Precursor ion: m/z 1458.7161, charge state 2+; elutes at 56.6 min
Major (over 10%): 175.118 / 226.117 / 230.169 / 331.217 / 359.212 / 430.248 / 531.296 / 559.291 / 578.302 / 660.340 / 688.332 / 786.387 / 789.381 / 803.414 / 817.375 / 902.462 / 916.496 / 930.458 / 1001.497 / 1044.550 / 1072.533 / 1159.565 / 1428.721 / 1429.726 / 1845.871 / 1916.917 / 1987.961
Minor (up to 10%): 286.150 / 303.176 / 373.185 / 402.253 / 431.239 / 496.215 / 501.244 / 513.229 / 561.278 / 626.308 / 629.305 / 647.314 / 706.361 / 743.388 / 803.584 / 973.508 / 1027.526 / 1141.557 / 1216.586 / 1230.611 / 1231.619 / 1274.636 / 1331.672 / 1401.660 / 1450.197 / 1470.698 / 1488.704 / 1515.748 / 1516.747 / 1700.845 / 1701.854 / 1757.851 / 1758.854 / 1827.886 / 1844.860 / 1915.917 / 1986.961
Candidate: (tmt)-EAEEELAASGGQSPTGEQIPQFQQR 99%
Modifications: a TMT 6/10/11-plex tag on the N-terminus
Calculated monoisotopic mass: 2915.4100 Da
Precursor error: +2.6 ppm
Backbone bonds with an ion: 22 of 24
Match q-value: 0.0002
Protein match: Microtubule-actin cross-linking factor 1, isoforms 6/7 (Macf1, Q69ZZ9)
Observed mass: 2915.418 Da
Residues whose order the peaks leave open: G11-Q12, G16-E17
Explained peaks:
ion	m/z
y1	175.118
PQ internal	226.117
cleaved tag	230.169
y2-NH3	286.150
y2	303.176
a1	331.217
b1	359.212
PQF internal	373.185
a2	402.253
b2	430.248
y3	431.239
PQFQ internal	501.244
PTGEQ internal	513.229
a3	531.296
b3	559.291
y4-NH3	561.278
y4	578.302
PTGEQI internal	626.308
PQFQQ internal	629.305
a4	660.340
b4	688.332
y5	706.361
y6-NH3	786.387
a5	789.381
y6	803.414
b5	817.375
a6	902.462
y7	916.496
b6	930.458
b7	1001.497
y8-NH3	1027.526
y8	1044.550
b8	1072.533
b9-H2O	1141.557
b9	1159.565
b10	1216.586
y10	1230.611
y10 isotope	1231.619
y11	1331.672
b12	1401.660
y12	1428.721
y12 isotope	1429.726
prec-NH3 2+	1450.197
b13-H2O	1470.698
b13	1488.704
y13	1515.748
y13 isotope	1516.747
y16	1757.851
y16 isotope	1758.854
y18	1915.917
y18 isotope	1916.917
y19	1986.961
y19 isotope	1987.961

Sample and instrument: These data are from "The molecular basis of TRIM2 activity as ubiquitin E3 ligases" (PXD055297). Species listed for the study: Homo sapiens and Mus musculus. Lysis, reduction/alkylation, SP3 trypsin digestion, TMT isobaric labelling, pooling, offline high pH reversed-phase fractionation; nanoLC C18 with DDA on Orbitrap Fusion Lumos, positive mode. Conditions of this sample: method: TMT isobaric labelling, high pH reversed-phase fractionation, nanoLC-MS/MS DDA; fraction: fraction 3. Digestion: trypsin. Method used for fragmentation: HCD.